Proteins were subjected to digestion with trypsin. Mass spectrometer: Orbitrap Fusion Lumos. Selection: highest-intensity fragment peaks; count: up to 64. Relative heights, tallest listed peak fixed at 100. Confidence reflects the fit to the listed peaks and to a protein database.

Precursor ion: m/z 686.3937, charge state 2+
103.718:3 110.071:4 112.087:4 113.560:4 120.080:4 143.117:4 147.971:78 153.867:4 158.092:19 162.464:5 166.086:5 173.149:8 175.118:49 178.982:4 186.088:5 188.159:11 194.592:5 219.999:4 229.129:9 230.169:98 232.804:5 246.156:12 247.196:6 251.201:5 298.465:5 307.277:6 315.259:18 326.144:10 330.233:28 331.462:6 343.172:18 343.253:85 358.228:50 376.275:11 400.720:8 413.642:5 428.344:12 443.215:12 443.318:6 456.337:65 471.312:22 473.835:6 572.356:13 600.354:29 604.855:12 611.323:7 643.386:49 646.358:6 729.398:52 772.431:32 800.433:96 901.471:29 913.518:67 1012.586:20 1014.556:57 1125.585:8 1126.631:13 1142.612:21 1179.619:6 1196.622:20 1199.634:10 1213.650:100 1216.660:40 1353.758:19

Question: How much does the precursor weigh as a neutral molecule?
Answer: The neutral mass is 1370.773 Da, from (m/z − 1.00728) × 2.

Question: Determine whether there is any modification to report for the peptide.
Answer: Yes, record a TMT 6/10/11-plex tag on the N-terminus.

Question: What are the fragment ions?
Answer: 175.12: y1; 246.16: y2; 572.36: y5; 643.39: y6; 772.43: y7; 901.47: y8; 1014.56: y9; 358.23: b1; 471.31: b2; 600.35: b3; 729.40: b4; 800.43: b5; 913.52: b6; 1012.59: b7; 1126.63: b8; 158.09: y1-NH3; 229.13: y2-NH3; 343.17: y3-NH3; 330.23: a1; 443.32: a2; 186.09: internal NA; 443.22: internal LEEA; 112.09: imm(R-NH3); 230.17: whole tag

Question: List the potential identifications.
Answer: (+229.16)-QLEEALVNAR
Posterior probability: 0.99